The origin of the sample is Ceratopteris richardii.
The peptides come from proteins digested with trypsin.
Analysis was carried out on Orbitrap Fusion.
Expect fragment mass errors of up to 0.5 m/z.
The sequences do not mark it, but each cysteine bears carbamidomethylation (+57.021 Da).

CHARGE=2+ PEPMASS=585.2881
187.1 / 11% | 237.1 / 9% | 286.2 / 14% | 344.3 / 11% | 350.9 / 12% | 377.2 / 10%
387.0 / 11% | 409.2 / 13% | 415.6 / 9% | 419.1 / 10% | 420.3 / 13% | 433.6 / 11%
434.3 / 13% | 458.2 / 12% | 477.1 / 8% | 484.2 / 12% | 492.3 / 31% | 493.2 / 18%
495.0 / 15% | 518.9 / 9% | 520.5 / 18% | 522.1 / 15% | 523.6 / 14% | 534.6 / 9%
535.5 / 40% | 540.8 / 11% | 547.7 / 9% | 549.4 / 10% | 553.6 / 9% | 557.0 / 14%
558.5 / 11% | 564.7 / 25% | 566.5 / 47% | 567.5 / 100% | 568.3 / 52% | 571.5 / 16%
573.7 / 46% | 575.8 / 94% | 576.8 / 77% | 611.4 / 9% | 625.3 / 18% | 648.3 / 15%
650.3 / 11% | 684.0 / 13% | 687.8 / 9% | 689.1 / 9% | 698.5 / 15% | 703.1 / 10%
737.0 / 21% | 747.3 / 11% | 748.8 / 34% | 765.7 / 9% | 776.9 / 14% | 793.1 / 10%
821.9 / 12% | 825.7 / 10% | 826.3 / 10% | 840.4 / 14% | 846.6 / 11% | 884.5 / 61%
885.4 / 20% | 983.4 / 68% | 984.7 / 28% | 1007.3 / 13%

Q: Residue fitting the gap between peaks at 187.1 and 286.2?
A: Taking the difference yields 99.1, in agreement with valine (V), residue mass 99.1.

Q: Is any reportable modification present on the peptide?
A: No reportable modification.

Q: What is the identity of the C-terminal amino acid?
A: K (lysine).

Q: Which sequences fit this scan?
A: SVVFSDGTETK
Confidence: confident, 99%

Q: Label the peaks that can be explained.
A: 377.2 is y3 | 535.5 is y5 | 650.3 is y6 | 884.5 is y8 | 983.4 is y9 | 492.3 is y9^2 | 187.1 is b2 | 286.2 is b3 | 520.5 is b5 | 575.8 is prec-18^2 | 885.4 is y8+i

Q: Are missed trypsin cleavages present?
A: Missed sites: 0.

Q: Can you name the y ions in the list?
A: y3, y5, y6, y8 and y9.

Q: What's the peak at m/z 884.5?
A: The ion y8 gives the peak at m/z 884.5; it corresponds to the last 8 residues (FSDGTETK), charge 1+.